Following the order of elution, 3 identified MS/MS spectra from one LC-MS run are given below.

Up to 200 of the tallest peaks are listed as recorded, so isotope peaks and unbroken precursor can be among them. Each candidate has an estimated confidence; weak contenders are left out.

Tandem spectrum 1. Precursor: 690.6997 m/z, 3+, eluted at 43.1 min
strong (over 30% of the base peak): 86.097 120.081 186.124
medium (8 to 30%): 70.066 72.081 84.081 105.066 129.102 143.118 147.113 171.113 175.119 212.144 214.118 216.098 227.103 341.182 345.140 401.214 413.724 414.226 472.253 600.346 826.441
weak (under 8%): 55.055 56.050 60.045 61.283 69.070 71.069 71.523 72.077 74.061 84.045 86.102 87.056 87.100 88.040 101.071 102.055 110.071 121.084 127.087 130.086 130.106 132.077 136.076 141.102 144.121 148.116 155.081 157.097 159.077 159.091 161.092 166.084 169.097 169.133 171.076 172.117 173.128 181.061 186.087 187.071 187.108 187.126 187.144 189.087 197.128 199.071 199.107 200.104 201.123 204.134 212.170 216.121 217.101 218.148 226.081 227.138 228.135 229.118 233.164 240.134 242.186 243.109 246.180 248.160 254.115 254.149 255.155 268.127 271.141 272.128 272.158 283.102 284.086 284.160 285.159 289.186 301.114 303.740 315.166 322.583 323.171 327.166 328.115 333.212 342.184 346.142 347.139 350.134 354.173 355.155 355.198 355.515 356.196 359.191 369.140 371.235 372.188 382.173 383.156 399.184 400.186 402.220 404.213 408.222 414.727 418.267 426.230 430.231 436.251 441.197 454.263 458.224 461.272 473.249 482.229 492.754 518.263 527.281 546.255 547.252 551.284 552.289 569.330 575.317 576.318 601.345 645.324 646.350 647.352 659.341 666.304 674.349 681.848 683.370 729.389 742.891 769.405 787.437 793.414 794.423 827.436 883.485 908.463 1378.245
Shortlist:
1. SQELKPVSDFIPEKAPER | very strong, 99%
Protein: ATPase component (PstB) (FTRO_0013610, A0A3F3GZ30)
Species: Fructobacillus tropaeoli
Order taken from the database: S1-Q2, V7-D9, F10-I11, P16-E17
Identified fragments:
mz,ion
60.045,a1+
70.066,Imm-P
71.069,Imm-P iso1
72.081,Imm-V
84.045,Imm-E-H2O
84.081,Imm-K-NH3
86.097,Imm-L/I
87.100,Imm-L/I iso1
88.040,Imm-D
101.071,Imm-Q
102.055,Imm-E
120.081,Imm-F
121.084,Imm-F iso1
141.102,internal AP-CO
169.097,internal AP
169.133,internal PV-CO
175.119,y1+
187.108,internal VS
197.128,internal PV
199.071,b2-NH3+
199.107,internal PE-CO
216.098,b2+
217.101,b2+ iso1
227.103,internal PE
242.186,internal LK
284.160,internal PVS
328.115,b3-NH3+
345.140,b3+
346.142,b3+ iso1
350.134,internal SDF
355.198,internal PEK
356.196,y6-H2O++
399.184,internal PVSD
400.186,internal PVSD iso1
401.214,y3+
402.220,y3+ iso1
413.724,y7++
414.226,y7++ iso1
414.727,y7++ iso2
426.230,b8-H2O++
430.231,a4+
441.197,b4-NH3+
458.224,b4+
472.253,y4+
492.754,b9++
546.255,internal PVSDF
600.346,y5+
601.345,y5+ iso1
659.341,internal PVSDFI
683.370,b6+
729.389,y6+
742.891,y13++
826.441,y7+
Probable second peptide in the scan: AVTSINFANGASVK [z=2] - y1+ 147.113, b2+ 171.113, y2+ 246.180, b3+ 272.158, y3+ 333.212, b4+ 359.191, y5+ 461.272, y6+ 575.317, y7+ 646.350, y8+ 793.414

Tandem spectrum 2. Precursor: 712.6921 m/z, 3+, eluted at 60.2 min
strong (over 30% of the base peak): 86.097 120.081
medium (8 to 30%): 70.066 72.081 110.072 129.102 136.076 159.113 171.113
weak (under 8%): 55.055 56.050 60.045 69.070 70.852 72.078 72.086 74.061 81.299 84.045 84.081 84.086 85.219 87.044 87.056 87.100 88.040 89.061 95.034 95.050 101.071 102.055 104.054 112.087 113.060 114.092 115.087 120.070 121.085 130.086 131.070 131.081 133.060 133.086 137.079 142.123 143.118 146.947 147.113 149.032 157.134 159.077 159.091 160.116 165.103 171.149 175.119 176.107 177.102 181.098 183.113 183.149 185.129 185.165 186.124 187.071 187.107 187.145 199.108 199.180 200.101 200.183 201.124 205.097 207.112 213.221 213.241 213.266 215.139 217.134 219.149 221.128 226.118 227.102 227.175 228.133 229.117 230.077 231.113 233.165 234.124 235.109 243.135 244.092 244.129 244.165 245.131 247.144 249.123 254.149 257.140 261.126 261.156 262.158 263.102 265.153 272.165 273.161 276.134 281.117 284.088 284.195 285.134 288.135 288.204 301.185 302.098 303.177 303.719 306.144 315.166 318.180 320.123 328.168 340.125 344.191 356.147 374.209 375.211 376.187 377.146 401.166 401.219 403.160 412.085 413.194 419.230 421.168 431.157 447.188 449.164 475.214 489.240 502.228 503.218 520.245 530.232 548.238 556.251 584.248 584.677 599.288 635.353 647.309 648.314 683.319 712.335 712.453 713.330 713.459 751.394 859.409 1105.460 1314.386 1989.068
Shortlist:
1. IGFTPFSDHVFQLGTDAQR | strong, 90%
Order taken from the database: I1-G2, P5-L13, G14-T15
Identified fragments:
mz,ion
60.045,Imm-S
70.066,Imm-P
72.081,Imm-V
74.061,Imm-T
84.045,Imm-Q-NH3
86.097,Imm-L/I
87.100,Imm-L/I iso1
88.040,Imm-D
101.071,Imm-Q
110.072,Imm-H
112.087,Imm-R-NH3
120.081,Imm-F
121.085,Imm-F iso1
131.081,internal GT-CO
143.118,a2+
159.077,internal GT
171.113,b2+
175.119,y1+
177.102,internal GF-CO
181.098,internal TP-H2O
187.071,internal DA
199.108,internal TP
200.101,internal AQ
205.097,internal GF
207.112,internal FS-CO
219.149,internal VF-CO
221.128,internal FT-CO
231.113,internal FT-H2O
235.109,internal FS
247.144,internal VF
249.123,internal FT
276.134,internal FQ
288.135,internal GFT-H2O
303.177,y2+
306.144,internal GFT
318.180,b3+
340.125,internal SDH
374.209,y3+
375.211,y3+ iso1
401.219,b4-H2O+
419.230,b4+
447.188,internal PFSD
489.240,y4+
584.248,internal PFSDH
647.309,y6+
648.314,y6+ iso1
859.409,y15++

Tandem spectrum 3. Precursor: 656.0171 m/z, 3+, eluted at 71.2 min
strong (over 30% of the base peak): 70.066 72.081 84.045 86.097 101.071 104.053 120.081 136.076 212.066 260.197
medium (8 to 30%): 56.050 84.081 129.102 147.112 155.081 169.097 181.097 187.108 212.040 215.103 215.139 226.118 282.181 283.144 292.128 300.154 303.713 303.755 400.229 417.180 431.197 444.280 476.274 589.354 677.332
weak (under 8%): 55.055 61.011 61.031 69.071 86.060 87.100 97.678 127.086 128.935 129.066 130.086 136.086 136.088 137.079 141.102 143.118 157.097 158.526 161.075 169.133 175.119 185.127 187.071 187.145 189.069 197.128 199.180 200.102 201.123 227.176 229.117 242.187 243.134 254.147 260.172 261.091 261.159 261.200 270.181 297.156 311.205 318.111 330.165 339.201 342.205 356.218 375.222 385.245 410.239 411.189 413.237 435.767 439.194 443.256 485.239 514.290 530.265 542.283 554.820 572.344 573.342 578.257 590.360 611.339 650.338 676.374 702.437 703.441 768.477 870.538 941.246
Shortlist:
1. VGMELFYQAGPAIITDLK | very strong, 99%
Protein: Orotidine 5'-phosphate decarboxylase (pyrF, A0A3F3GZI9)
Species: Fructobacillus tropaeoli
Order taken from the database: V1-G2, M3-E4, Y7-G10, P11-A12
Identified fragments:
mz,ion
70.066,Imm-P
72.081,Imm-V
84.045,Imm-E-H2O
84.081,Imm-K-NH3
86.097,Imm-L/I
87.100,Imm-L/I iso1
101.071,Imm-Q
104.053,Imm-M
120.081,Imm-F
127.086,internal GP-CO
129.066,internal AG
129.102,a2+
130.086,y1-NH3+
136.076,Imm-Y
137.079,Imm-Y iso1
141.102,internal PA-CO
147.112,y1+
155.081,internal GP
157.097,b2+
161.075,internal GM-CO
169.097,internal PA
185.127,internal AI
187.145,internal IT-CO
189.069,internal GM
197.128,internal IT-H2O
199.180,internal II-CO
200.102,internal QA
201.123,internal DL-CO
215.139,internal IT
226.118,internal AGP
227.176,internal II
229.117,internal DL
242.187,y2-H2O+
243.134,internal EL
260.197,y2+
261.091,internal ME
261.159,internal LF
261.200,y2+ iso1
282.181,internal PAI
292.128,internal YQ
297.156,internal AGPA
318.111,internal GME
330.165,internal ITD
339.201,internal GPAI
375.222,y3+
417.180,b4+
431.197,internal GMEL
435.767,y8++
439.194,internal FYQ
476.274,y4+
530.265,b5+
554.820,y11-H2O++
589.354,y5+
590.360,y5+ iso1
611.339,internal PAIITD
650.338,p-NH3+++
677.332,b6+
702.437,y6+
703.441,y6+ iso1
870.538,y8+

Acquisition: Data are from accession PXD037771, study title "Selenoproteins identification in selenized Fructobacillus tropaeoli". Sample origin: Fructobacillus tropaeoli. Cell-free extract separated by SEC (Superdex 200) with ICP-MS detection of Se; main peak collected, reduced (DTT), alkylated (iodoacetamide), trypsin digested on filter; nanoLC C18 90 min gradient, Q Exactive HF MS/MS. Protein cleavage by trypsin. The spectra come from Q Exactive HF, and fragmentation was by HCD.